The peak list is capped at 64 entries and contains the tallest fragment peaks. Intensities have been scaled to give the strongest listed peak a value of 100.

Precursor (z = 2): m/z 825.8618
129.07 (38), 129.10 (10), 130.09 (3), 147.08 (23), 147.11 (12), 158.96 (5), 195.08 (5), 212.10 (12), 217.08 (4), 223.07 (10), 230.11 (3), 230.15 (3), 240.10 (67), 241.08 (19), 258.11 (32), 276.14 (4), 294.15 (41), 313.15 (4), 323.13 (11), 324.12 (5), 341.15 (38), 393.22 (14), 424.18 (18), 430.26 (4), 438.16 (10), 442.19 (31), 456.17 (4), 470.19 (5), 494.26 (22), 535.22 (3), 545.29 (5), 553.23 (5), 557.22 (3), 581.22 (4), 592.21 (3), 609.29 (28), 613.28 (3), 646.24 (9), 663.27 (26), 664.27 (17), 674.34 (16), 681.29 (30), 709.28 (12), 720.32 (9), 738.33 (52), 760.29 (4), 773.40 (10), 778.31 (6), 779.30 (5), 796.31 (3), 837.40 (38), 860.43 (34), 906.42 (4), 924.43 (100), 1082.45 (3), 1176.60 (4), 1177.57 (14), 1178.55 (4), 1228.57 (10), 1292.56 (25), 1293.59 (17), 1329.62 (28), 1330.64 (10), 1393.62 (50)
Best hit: EQTD[Dehydrated]DGVSVEDTVM[Oxidation]K - 45% / EQT[Dehydrated]DDGVSVEDTVM[Oxidation]K - 45%
The fragments leave the site open.
Precursor neutral mass: 1649.709 Da
Ion assignments (top candidate): 147.11: y1+ | 294.15: y2+ | 393.22: y3+ | 494.26: y4+ | 609.29: y5+ | 738.33: y6+ | 837.40: y7+ | 924.43: y8+ | 1292.56: y12+ | 1393.62: y13+ | 258.11: b2+ | 456.17: b4+ | 129.10: y1-H2O+ | 130.09: y1-NH3+ | 230.15: y2-CH4SO+ | 276.14: y2-H2O+ | 430.26: y4-CH4SO+ | 545.29: y5-CH4SO+ | 674.34: y6-CH4SO+ | 720.32: y6-H2O+ | 773.40: y7-CH4SO+ | 860.43: y8-CH4SO+ | 906.42: y8-H2O+ | 1228.57: y12-CH4SO+ | 1329.62: y13-CH4SO+ | 240.10: b2-H2O+ | 241.08: b2-NH3+ | 341.15: b3-H2O+ | 438.16: b4-H2O+ | 709.28: b7-H2O+ | 796.31: b8-H2O+ | 230.11: a2+ | 217.08: int. DT

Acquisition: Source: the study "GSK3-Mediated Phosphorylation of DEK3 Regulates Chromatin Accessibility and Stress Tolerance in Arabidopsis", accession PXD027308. Species sampled: Arabidopsis thaliana. Sample details: material: seedling nuclei; time: 10 days old; treatment: GFP immunoprecipitation; extract: anti-GFP pull-down of cross-linked nuclear extract. Cleavage enzyme: trypsin. Acquisition details: instrument Q Exactive, fragmentation HCD.